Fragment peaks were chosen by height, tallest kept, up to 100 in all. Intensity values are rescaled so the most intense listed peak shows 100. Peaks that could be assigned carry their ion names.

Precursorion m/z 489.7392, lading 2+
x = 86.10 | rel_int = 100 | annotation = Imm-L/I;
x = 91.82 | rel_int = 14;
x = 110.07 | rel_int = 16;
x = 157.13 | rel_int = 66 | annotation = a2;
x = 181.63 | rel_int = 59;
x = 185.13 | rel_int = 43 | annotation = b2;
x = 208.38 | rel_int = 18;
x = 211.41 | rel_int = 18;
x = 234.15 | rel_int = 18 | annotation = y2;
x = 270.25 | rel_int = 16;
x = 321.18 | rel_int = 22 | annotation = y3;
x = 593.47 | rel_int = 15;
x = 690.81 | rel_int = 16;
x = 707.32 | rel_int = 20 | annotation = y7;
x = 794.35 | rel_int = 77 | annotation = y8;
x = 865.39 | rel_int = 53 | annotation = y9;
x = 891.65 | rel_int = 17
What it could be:
#1 LASGDDVSSK [firm]
Theoretical neutral mass: 977.4666 Da
Mass error: -2.8 ppm
Explained intensity: 68%
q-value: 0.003
Measured neutral mass: 977.464 Da
Specificity: one end was not made by the enzyme

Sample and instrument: The sample was sourced from Arabidopsis thaliana. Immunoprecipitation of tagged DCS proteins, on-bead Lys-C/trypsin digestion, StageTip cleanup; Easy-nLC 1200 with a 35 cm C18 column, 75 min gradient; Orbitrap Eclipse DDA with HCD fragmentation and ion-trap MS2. Experimental condition: genotype: DCS2 overexpression (YFP tag); treatment: immunoprecipitation bait DCS2 (YFP tag). The proteins had been digested by trypsin. Precursors were fragmented using HCD.